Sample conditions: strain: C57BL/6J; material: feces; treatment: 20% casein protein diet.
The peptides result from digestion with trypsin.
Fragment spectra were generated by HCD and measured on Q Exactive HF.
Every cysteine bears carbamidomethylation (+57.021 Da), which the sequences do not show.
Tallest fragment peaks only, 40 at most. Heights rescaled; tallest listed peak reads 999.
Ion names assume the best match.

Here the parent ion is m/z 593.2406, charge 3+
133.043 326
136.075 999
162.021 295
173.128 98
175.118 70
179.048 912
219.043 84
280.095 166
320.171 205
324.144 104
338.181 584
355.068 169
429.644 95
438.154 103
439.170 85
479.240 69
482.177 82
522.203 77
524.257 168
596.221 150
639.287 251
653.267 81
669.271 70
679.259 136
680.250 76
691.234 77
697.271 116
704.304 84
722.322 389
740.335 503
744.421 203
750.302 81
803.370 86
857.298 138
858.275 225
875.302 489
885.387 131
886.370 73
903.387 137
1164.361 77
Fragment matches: 133.043 = C(cam) immonium, 136.075 = Y immonium, 173.128 = a2, 179.048 = y1, 280.095 = y2, 320.171 = b3-18, 324.144 = internal HW, 338.181 = b3, 429.644 = y7-17^2, 438.154 = y7^2, 439.170 = internal HWD, 482.177 = internal PSHC, 524.257 = b4, 596.221 = internal PSHCN, 639.287 = b5, 691.234 = y5, 697.271 = internal PSHCNT, 722.322 = b6-18, 740.335 = b6, 857.298 = y7-18, 858.275 = y7-17, 875.302 = y7, 885.387 = b7-18, 903.387 = b7
Shortlist:
1. SLHWDTYPSHCNTC 0.99
Modifications: only the fixed ones
Elemental formula: C75H104N22O25S2
Precursor error: +0.9 ppm
Matched intensity: 79%
Bonds covered: 8 of 13
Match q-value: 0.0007
Protein: Zymogen granule membrane protein 16 (Zg16, Q8K0C5)
Precursor neutral mass: 1776.700 Da